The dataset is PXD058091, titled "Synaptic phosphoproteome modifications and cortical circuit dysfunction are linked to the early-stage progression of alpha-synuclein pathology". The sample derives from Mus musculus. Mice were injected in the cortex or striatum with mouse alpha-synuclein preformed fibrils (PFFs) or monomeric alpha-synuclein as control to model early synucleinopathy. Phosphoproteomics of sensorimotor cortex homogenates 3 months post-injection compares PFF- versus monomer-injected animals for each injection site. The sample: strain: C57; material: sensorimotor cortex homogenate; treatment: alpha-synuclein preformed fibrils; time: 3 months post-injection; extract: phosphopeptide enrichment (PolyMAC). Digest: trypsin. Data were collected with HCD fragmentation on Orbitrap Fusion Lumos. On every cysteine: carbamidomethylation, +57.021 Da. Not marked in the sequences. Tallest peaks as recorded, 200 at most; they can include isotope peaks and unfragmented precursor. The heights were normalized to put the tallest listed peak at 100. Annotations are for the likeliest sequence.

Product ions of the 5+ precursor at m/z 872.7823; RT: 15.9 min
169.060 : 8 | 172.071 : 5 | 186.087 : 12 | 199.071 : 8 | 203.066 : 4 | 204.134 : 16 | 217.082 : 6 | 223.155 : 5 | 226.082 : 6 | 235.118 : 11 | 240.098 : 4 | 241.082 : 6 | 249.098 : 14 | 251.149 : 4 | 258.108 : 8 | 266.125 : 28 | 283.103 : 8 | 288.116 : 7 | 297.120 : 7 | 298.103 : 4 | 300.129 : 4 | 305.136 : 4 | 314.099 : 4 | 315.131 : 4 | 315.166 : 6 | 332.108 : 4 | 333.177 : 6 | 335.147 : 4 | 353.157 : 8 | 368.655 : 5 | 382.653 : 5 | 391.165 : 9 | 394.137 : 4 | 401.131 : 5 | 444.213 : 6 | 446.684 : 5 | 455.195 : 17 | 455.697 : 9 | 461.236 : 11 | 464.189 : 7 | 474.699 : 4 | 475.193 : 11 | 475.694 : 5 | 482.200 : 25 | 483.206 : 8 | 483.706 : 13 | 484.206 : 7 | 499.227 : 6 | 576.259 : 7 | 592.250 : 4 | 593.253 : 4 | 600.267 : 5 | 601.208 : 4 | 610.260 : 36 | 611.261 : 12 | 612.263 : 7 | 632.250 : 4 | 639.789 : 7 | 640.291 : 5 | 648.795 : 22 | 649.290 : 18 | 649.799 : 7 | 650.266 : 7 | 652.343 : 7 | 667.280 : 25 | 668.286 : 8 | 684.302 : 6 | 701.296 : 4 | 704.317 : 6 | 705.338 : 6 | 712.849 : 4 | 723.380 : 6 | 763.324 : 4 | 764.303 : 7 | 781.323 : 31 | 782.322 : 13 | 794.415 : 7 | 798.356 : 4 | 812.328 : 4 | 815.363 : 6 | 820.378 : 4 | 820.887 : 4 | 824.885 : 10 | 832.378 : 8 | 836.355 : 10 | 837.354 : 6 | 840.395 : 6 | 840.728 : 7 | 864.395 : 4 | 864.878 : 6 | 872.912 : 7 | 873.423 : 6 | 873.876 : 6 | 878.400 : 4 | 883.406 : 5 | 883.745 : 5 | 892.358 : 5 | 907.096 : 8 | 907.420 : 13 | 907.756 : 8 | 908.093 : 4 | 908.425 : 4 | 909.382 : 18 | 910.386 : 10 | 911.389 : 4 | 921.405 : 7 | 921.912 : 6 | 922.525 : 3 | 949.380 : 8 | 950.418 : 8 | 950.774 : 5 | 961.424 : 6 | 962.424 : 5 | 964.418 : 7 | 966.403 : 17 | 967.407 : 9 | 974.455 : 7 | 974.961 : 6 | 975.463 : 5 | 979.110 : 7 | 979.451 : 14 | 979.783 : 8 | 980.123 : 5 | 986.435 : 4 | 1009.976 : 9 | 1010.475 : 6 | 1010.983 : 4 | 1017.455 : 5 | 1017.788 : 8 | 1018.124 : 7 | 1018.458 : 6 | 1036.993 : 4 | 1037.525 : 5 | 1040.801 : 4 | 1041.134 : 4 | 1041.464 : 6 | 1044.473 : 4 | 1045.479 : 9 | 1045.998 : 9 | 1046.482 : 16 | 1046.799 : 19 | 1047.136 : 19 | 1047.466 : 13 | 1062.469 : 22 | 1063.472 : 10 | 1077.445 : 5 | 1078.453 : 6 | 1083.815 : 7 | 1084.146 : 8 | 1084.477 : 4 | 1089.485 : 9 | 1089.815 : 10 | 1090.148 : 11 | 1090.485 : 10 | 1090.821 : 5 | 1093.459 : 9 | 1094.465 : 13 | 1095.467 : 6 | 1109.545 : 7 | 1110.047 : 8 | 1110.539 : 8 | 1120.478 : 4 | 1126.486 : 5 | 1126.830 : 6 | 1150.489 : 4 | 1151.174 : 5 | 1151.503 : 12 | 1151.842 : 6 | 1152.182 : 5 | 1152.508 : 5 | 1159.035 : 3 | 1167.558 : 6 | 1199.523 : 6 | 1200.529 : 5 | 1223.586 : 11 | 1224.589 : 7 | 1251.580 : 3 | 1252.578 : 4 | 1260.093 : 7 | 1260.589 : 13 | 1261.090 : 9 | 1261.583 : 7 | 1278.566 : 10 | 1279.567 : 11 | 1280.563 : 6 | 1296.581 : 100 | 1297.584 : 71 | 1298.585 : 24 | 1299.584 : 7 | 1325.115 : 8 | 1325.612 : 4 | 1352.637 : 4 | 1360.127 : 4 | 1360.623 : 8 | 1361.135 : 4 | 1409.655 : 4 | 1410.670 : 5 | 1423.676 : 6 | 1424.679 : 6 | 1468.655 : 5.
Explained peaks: {"204.134": "y2 +GK", "333.177": "y3 +E", "461.236": "y4 +Q", "576.259": "y5 +D", "704.317": "y6 +Q", "832.378": "y7 +Q", "961.424": "y8 +E", "1062.469": "y9 +T", "1199.523": "y10 +H", "600.267": "y10 2+", "1296.581": "y11 +P", "648.795": "y11 2+", "1409.655": "y12 +I", "705.338": "y12 2+", "974.455": "y17 2+", "1009.976": "y18 2+ +A", "1109.545": "y20 2+ +KA", "1260.093": "y23 2+ +GED", "840.395": "y23 3+", "883.406": "y24 3+ +E", "1360.127": "y25 2+ +A", "907.096": "y25 3+", "979.110": "y27 3+ +SE", "1017.455": "y28 3+ +D", "1046.482": "y29 3+ +S", "1089.485": "y30 3+ +E", "1151.174": "y32 3+ +GQ", "266.125": "b2 +HQ", "353.157": "b3 +S", "482.200": "b4 +E", "610.260": "b5 +Q", "667.280": "b6 +G", "781.323": "b7 +N", "391.165": "b7 2+", "909.382": "b8 +Q", "455.195": "b8 2+", "966.403": "b9 +G", "483.706": "b9 2+", "1094.465": "b10 +Q", "315.166": "y3-H2O", "444.213": "y4-NH3", "815.363": "y7-NH3", "1044.473": "y9-H2O", "1278.566": "y11-H2O", "1279.567": "y11-NH3", "639.789": "y11-H2O 2+", "1036.993": "y19-NH3 2+", "1251.580": "y23-NH3 2+", "249.098": "b2-NH3", "335.147": "b3-H2O", "464.189": "b4-H2O", "592.250": "b5-H2O", "297.120": "b5-NH3 2+", "764.303": "b7-NH3", "382.653": "b7-NH3 2+", "892.358": "b8-NH3", "446.684": "b8-NH3 2+", "949.380": "b9-NH3", "474.699": "b9-H2O 2+", "475.193": "b9-NH3 2+", "1077.445": "b10-NH3", "812.328": "b15-H2O 2+", "172.071": "internal GN", "186.087": "internal QG", "199.071": "internal SE-H2O", "203.066": "internal SD", "217.082": "internal SE", "223.155": "internal HI-CO", "235.118": "internal PH", "240.098": "internal EQ-H2O", "251.149": "internal HI", "258.108": "internal EQ", "300.129": "internal QGN", "314.099": "internal ESD-H2O", "315.131": "internal EQG", "332.108": "internal ESD", "455.697": "b8 2+ isotope", "475.694": "b9-NH3 2+ isotope", "483.206": "b4 isotope", "484.206": "b9 2+ isotope", "611.261": "b5 isotope", "612.263": "b5 2nd isotope", "640.291": "y11-H2O 2+ isotope", "668.286": "b6 isotope", "782.322": "b7 isotope", "840.728": "y23 3+ isotope", "883.745": "y24 3+ isotope", "910.386": "b8 isotope", "911.389": "b8 2nd isotope", "962.424": "y8 isotope", "967.407": "b9 isotope", "974.961": "y17 2+ isotope", "975.463": "y17 2+ 2nd isotope", "979.451": "y27 3+ isotope", "979.783": "y27 3+ 2nd isotope", "980.123": "y27 3+ 3rd isotope", "1010.475": "y18 2+ isotope", "1010.983": "y18 2+ 2nd isotope", "1017.788": "y28 3+ isotope", "1018.124": "y28 3+ 2nd isotope", "1018.458": "y28 3+ 3rd isotope", "1063.472": "y9 isotope", "1078.453": "b10-NH3 isotope", "1089.815": "y30 3+ isotope", "1090.148": "y30 3+ 2nd isotope", "1090.485": "y30 3+ 3rd isotope", "1095.467": "b10 isotope", "1110.047": "y20 2+ isotope", "1151.503": "y32 3+ isotope", "1151.842": "y32 3+ 2nd isotope", "1152.182": "y32 3+ 3rd isotope", "1200.529": "y10 isotope", "1260.589": "y23 2+ isotope", "1261.090": "y23 2+ 2nd isotope", "1261.583": "y23 2+ 3rd isotope", "1280.563": "y11-NH3 isotope", "1297.584": "y11 isotope", "1298.585": "y11 2nd isotope", "1299.584": "y11 3rd isotope", "1360.623": "y25 2+ isotope", "1361.135": "y25 2+ 2nd isotope", "1410.670": "y12 isotope"}
Candidate: HQSEQGNQGQESDSEAEGEDKAAGSKEHIPHTEQQDQEGK
ID confidence: 99%
Modifications: none
Calculated mass: 4358.8780 Da
Protein's organism: Mus musculus
Precursor neutral mass: 4358.875 Da